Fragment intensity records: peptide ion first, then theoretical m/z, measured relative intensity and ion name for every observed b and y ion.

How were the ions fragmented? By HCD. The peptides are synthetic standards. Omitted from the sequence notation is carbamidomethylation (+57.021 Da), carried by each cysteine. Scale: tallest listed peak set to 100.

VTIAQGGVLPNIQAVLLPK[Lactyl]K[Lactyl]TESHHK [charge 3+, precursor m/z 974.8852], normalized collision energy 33
[147.113, 3] y1
[201.123, 18] b2
[284.172, 7] y2
[314.207, 8] b3
[385.245, 8] b4
[421.231, 5] y3
[508.263, 8] y4
[513.303, 3] b5
[618.323, 14] y9(2+)
[627.346, 2] b7
[637.305, 4] y5
[674.865, 1] y10(2+)
[726.414, 6] b8
[738.353, 8] y6
[839.499, 6] b9
[937.031, 2] y15(2+)
[938.469, 8] y7
[1042.579, 8] y17(2+)
[1050.594, 4] b11
[1099.121, 2] y18(2+)
[1138.585, 4] y8
[1163.678, 3] b12
[1177.166, 1] y20(2+)
[1205.676, 3] y21(2+)
[1235.638, 100] y9
[1348.722, 28] y10
[1461.806, 23] y11
[1560.874, 10] y12
[1631.911, 12] y13
[1759.970, 5] y14

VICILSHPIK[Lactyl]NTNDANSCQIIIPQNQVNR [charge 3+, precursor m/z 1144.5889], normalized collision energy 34
[175.119, 6] y1
[213.160, 3] b2
[388.230, 3] y3
[428.225, 4] y7(2+)
[630.332, 5] y5
[855.443, 100] y7
[968.527, 25] y8
[1081.611, 30] y9
[1194.695, 7] y10

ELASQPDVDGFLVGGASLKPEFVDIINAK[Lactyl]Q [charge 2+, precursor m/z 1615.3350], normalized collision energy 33
[147.076, 10] y1
[243.134, 36] b2
[314.171, 27] b3
[347.193, 100] y2
[401.203, 9] b4
[418.230, 23] y3
[529.262, 17] b5
[532.273, 26] y4
[645.357, 10] y5
[741.341, 2] b7
[758.441, 3] y6
[840.410, 7] b8
[955.437, 4] b9
[1012.458, 5] b10
[1129.571, 3] b22(2+)
[1159.527, 7] b11
[1179.105, 2] b23(2+)
[1272.611, 4] b12
[1345.700, 13] y11
[1351.208, 2] y25(2+)
[1371.679, 3] b13
[1473.795, 8] y12
[1586.879, 2] y13
[1673.911, 6] y14
[1801.969, 3] y16
[1858.991, 18] y17
[1958.059, 6] y18

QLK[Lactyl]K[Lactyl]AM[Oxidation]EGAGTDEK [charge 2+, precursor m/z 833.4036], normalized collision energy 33
[147.113, 47] y1
[242.150, 28] b2
[276.155, 61] y2
[391.182, 30] y3
[442.266, 75] b3
[492.230, 17] y4
[549.251, 79] y5
[612.774, 4] y11(2+)
[620.289, 35] y6
[642.382, 6] b4
[677.310, 92] y7
[712.832, 17] y12(2+)
[713.419, 5] b5
[806.353, 58] y8
[953.388, 58] y9
[1024.425, 100] y10
[1224.541, 62] y11
[1424.657, 27] y12

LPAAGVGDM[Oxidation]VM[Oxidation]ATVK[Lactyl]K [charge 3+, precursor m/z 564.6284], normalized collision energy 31
[147.113, 42] y1
[211.144, 20] b2
[274.176, 3] y4(2+)
[282.181, 10] b3
[347.229, 54] y2
[353.218, 7] b4
[383.212, 24] y6(2+)
[410.240, 4] b5
[432.747, 4] y7(2+)
[446.297, 12] y3
[506.264, 12] y8(2+)
[509.308, 16] b6
[547.345, 100] y4
[566.330, 10] b7
[592.289, 3] y10(2+)
[618.382, 49] y5
[641.823, 4] y11(2+)
[670.333, 5] y12(2+)
[681.357, 38] b8
[741.371, 3] y14(2+)
[765.417, 43] y6
[828.392, 38] b9
[864.486, 9] y7
[927.460, 10] b10
[1011.521, 1] y8
[1074.496, 4] b11
[1126.548, 2] y9
[1183.570, 3] y10

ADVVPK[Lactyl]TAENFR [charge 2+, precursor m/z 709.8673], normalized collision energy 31
[175.119, 5] y1
[187.071, 7] b2
[286.140, 62] b3
[322.187, 2] y2
[385.208, 5] b4
[436.230, 4] y3
[469.241, 3] y7(2+)
[482.261, 2] b5
[492.256, 1] b9(2+)
[517.767, 57] y8(2+)
[565.273, 1] y4
[567.301, 4] y9(2+)
[636.310, 9] y5
[737.358, 11] y6
[937.474, 7] y7
[1034.526, 100] y8
[1133.595, 4] y9
[1232.663, 1] y10

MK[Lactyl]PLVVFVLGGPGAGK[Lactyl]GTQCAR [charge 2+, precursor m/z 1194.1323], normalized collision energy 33
[175.119, 28] y1
[332.164, 82] b2
[429.217, 17] b3
[542.301, 16] b4
[641.369, 18] b5
[740.438, 11] b6
[887.506, 8] b7
[1077.511, 12] y10
[1231.585, 77] y12
[1288.606, 100] y13

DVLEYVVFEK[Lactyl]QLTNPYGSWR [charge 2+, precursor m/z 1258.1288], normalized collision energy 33
[175.119, 100] y1
[215.103, 51] b2
[328.187, 25] b3
[457.229, 47] b4
[505.252, 18] y4
[620.293, 41] b5
[765.368, 100] y6
[879.411, 39] y7
[980.458, 57] y8
[1093.542, 79] y9
[1094.539, 34] y17(2+)
[1094.540, 34] b9
[1421.717, 22] y11
[1422.715, 46] b11